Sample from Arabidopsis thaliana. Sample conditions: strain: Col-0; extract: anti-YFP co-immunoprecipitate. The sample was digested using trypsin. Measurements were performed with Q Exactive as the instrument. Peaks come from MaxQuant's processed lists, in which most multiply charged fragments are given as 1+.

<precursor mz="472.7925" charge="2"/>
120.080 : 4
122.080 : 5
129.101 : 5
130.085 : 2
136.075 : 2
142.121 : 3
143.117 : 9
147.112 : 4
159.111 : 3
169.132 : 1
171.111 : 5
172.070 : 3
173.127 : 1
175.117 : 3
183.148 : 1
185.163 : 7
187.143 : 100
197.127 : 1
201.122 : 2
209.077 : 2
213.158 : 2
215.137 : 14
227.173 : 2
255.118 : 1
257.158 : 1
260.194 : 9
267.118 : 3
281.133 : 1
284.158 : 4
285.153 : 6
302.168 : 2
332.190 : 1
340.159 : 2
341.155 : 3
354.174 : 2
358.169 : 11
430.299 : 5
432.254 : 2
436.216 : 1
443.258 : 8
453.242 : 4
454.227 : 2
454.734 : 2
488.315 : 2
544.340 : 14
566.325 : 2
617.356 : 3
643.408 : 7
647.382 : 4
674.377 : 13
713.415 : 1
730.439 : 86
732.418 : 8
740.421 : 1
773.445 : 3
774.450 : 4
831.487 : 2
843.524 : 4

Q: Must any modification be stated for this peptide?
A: Negative.

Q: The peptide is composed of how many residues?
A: 9 residues long.

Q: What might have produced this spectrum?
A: TLSVNGILK
Confidence in the match: confident, 99%

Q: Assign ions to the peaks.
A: y1-H2O+ (129.101) | y1-NH3+ (130.085) | internal-GI-CO (143.117) | y1+ (147.112) | internal-GI (171.111) | internal-NG (172.070) | internal-LS-CO (173.127) | a2+ (187.143) | b2-H2O+ (197.127) | internal-LS (201.122) | b2+ (215.137) | internal-IL (227.173) | y2+ (260.194) | b3-H2O+ (284.158) | internal-NGI (285.153) | b3+ (302.168) | internal-SVNG (358.169) | y4+ (430.299) | y5+ (544.340) | y6+ (643.408) | y7-NH3+ (713.415) | y7+ (730.439) | y8+ (843.524)

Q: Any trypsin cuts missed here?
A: There are none.